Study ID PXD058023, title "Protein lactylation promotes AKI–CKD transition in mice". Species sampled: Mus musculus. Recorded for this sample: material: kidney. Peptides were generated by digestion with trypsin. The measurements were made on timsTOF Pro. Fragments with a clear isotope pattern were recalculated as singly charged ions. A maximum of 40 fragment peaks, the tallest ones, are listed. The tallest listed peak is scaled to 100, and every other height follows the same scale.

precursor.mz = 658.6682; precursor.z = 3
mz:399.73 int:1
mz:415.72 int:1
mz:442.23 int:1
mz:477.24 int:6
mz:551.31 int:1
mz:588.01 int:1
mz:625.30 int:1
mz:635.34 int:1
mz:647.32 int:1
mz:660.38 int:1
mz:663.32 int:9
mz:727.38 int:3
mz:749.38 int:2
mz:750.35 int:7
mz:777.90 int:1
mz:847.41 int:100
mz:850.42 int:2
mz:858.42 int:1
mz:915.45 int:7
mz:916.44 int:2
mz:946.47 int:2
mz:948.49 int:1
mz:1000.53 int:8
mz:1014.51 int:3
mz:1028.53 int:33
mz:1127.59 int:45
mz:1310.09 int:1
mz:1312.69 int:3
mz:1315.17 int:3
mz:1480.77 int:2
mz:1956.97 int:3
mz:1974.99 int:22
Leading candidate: FVHK[hydroxyisobutyryl]EMGIVPSWGGTSR (0.80)
Neutral mass: 1972.983 Da
Annotated peaks: 477.24 (y5), 663.32 (y6), 727.38 (b5), 749.38 (b12(2+)), 750.35 (y7), 777.90 (b13(2+)), 847.41 (y8), 858.42 (b6), 915.45 (b7), 946.47 (y9), 1000.53 (a8), 1028.53 (b8), 1127.59 (b9)